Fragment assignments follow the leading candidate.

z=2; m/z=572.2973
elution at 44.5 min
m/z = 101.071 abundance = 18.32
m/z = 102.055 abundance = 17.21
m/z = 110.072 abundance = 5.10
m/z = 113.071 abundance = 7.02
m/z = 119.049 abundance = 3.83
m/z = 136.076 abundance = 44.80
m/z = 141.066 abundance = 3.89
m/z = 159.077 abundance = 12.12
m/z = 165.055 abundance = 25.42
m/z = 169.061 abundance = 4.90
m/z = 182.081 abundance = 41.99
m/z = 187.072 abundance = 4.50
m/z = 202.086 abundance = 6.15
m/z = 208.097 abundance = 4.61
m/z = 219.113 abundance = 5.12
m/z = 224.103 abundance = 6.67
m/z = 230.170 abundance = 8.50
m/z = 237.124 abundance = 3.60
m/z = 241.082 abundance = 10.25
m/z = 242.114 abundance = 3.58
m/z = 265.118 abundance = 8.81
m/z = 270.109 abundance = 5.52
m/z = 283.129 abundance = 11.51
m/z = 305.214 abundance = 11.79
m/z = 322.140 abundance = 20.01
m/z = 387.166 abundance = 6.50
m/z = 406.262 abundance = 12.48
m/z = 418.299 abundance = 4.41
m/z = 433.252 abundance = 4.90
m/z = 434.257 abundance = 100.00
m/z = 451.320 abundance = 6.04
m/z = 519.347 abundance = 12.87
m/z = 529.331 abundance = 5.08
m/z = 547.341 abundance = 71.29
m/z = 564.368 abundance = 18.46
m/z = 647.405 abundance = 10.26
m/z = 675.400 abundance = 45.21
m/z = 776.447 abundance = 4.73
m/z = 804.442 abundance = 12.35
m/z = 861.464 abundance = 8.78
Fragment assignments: y1+ +Y = 182.081, y2+ +T = 283.129, b1+ +[TMTpro]-E = 434.257, b2+ +L = 547.341, b3+ +Q = 675.400, b4+ +E = 804.442, b5+ +G = 861.464, y2-H2O+ = 265.118, y3-H2O+ = 322.140, b2-H2O+ = 529.331, a1+ = 406.262, a2+ = 519.347, a3+ = 647.405, a4+ = 776.447, int(GT-H2O) = 141.066, int(GT) = 159.077, int(EG-H2O) = 169.061, int(EG) = 187.072, Q immonium = 101.071, E immonium = 102.055, Y immonium = 136.076, tag ion = 305.214
Best match: [TMTpro]-ELQEGTY
Probability: 99%
Other possibilities: -
PTMs: a TMTpro tag on the N-terminus; Calculated mass: 1142.5780 Da; Share of listed intensity explained: 78%; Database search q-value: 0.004; Protein: Purine nucleoside phosphorylase (PNP, P00491); Protein's organism: Homo sapiens; Order not shown by the fragments: none

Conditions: This sample is of Homo sapiens origin. The sample: strain: PC3; fraction: 18. Enzymatic digestion was performed using trypsin. MS instrument: Q Exactive | fragmentation: HCD.